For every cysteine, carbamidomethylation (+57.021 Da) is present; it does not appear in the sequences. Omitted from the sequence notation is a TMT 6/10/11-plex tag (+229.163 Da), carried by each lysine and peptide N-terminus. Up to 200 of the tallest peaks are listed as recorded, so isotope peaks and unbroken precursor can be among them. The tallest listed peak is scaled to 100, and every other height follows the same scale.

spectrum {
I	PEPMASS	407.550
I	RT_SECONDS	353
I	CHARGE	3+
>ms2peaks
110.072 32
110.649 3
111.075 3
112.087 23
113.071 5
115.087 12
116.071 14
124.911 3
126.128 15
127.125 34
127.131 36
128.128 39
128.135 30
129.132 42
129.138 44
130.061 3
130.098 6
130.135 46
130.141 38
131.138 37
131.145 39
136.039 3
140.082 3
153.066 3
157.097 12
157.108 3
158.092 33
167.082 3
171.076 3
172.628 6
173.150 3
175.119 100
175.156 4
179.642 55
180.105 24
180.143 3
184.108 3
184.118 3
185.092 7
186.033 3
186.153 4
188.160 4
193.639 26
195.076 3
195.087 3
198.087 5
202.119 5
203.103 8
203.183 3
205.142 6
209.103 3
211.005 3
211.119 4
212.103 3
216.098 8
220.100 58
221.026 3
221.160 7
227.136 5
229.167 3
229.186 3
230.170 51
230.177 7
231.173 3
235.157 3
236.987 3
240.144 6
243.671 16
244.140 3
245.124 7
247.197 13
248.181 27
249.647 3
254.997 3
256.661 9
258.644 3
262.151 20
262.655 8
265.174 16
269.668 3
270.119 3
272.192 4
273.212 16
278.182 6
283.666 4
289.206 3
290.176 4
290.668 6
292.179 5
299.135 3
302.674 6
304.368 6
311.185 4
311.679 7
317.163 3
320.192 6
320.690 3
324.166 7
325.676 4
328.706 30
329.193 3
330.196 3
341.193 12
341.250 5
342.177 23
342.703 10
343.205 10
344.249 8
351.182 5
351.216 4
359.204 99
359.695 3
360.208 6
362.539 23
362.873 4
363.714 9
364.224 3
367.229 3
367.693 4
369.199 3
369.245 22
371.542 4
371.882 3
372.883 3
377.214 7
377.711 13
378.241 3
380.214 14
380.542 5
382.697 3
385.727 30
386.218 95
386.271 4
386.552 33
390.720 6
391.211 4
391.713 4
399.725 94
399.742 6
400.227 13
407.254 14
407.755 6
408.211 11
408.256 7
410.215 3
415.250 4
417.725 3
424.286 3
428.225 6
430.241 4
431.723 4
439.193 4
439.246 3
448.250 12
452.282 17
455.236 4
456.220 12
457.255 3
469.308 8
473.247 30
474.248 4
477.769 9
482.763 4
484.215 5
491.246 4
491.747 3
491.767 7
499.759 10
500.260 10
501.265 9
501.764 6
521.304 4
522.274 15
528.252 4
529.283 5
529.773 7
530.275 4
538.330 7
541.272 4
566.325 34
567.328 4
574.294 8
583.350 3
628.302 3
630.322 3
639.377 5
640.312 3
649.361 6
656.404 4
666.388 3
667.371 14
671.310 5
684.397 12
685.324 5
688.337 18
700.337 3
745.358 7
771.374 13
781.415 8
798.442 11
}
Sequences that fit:
- RM(ox)NTNPSR (99%)
Modifications: oxidation on M2
Calculated monoisotopic mass: 1219.6294 Da
Organism: Homo sapiens
Precursor neutral mass: 1219.628 Da
Residues whose order the peaks leave open: none
Explained peaks: 175.119 -> y1; 359.204 -> y3; 386.218 -> parent-CH4SO 3+; 230.170 -> cleaved tag; 130.135 -> tag reporter; 129.138 -> tag reporter; 129.132 -> tag reporter; 131.145 -> tag reporter; 128.128 -> tag reporter; 130.141 -> tag reporter; 131.138 -> tag reporter; 127.131 -> tag reporter; 127.125 -> tag reporter; 386.552 -> parent-CH4SO 3+ 13C; 158.092 -> y1-NH3; 473.247 -> y4; 128.135 -> tag reporter; 193.639 -> b1 2+; 180.105 -> y3 2+; 342.177 -> y3-NH3; 112.087 -> R-NH3 immonium; 262.151 -> y2; 688.337 -> y6; 126.128 -> tag reporter; 771.374 -> y7-CH4SO; 456.220 -> y4-NH3; 341.193 -> y3-H2O; 684.397 -> b4-CH4SO; 798.442 -> b5-CH4SO; 574.294 -> y5; 469.308 -> b2-CH4SO; 245.124 -> y2-NH3; 360.208 -> y3 13C; 671.310 -> y6-NH3; 455.236 -> y4-H2O; 386.271 -> b1; 474.248 -> y4 13C; 431.723 -> b5 2+; 157.108 -> y1-H2O; 231.173 -> cleaved tag 13C; 299.135 -> int. NPS; 244.140 -> y2-H2O; 258.644 -> b2-NH3 2+; 583.350 -> b3-CH4SO; 630.322 -> b3-NH3

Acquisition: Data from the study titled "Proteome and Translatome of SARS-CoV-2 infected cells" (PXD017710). Taxonomy: Homo sapiens. Sample details: run type: fraction series; material: cells; fraction: 5. Peptides were produced with trypsin as the protease. Instrument used: Q Exactive HF. Fragmentation used: HCD.